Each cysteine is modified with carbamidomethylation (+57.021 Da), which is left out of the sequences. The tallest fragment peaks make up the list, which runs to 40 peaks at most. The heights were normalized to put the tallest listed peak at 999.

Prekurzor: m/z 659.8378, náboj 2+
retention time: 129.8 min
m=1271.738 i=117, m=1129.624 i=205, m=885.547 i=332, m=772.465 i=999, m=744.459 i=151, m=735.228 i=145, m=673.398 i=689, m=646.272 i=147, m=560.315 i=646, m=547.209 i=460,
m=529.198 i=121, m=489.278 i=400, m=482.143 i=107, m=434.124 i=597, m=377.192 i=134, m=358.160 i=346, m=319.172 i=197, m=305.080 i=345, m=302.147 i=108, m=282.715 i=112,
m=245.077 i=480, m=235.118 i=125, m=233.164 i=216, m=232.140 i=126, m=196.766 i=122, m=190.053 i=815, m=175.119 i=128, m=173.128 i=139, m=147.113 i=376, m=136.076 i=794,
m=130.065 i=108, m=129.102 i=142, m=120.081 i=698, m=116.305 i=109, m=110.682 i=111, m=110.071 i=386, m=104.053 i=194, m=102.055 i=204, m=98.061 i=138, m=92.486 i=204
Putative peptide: [+42.0106]-M[+15.9949]DEIVIAGISGR (very strong)
Elemental formula: C55H95N15O20S | Monoisotopic mass: 1317.6599 Da | Cleavages seen: 10 of 11 | Neutral mass: 1317.661 Da
Peak assignments: y8 772.465, b1 190.053, y7 673.398, y6 560.315, b3 434.124, internal-DE 245.077, b4 547.209, y5 489.278, internal-DEI 358.160, b2 305.080, y9 885.547, y11 1129.624, E immonium 102.055, y3 319.172, M immonium 104.053, b5 646.272, y1 175.119, y2 232.140, b4-H2O 529.198, y3-NH3 302.147

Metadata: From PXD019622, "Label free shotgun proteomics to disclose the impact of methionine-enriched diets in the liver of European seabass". Sampled organism(s): Dicentrarchus labrax. Peptides were produced with trypsin as the protease. MS/MS acquired on Q Exactive.